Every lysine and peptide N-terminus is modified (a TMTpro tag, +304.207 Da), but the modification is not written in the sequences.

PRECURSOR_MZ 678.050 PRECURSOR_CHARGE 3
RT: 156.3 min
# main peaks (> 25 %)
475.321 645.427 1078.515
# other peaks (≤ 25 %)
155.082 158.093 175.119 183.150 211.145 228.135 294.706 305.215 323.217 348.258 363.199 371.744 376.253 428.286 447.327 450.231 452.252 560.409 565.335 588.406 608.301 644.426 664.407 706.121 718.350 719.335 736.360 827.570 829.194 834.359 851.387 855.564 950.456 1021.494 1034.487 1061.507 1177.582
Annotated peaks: y1 at 175.119 | y3 at 363.199 | y4 at 450.231 | y6 at 608.301 | y7 at 736.360 | y8 at 851.387 | y9 at 950.456 | y10 at 1021.494 | y11 at 1078.515 | y12 at 1177.582 | b1 at 376.253 | b2 at 475.321 | b3 at 588.406 | b4 at 645.427 | b6 at 855.564 | y1-NH3 at 158.093 | y7-H2O at 718.350 | y7-NH3 at 719.335 | y8-NH3 at 834.359 | a1 at 348.258 | a2 at 447.327 | a3 at 560.409 | a6 at 827.570 | GP internal at 155.082 | PL-CO internal at 183.150 | PL internal at 211.145 | VGA internal at 228.135 | intact tag at 305.215
Likeliest peptide: AVLGPLVGAVDQGTSSTR
Estimated probability: 99%
Modifications: only the fixed ones | Elemental formula: C81[13C]7H151N23[15N]2O29 | Monoisotopic mass: 2031.1285 Da | Share of listed intensity explained: 87% | Bond coverage: 14 of 17 | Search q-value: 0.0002 | Stretches of unproven order: P5-L6, G13-T14, S16-T17

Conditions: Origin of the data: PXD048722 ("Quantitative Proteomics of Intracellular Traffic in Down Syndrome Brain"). Material from Mus musculus was analysed. Digestion protease: trypsin. The instrument used was Orbitrap Fusion.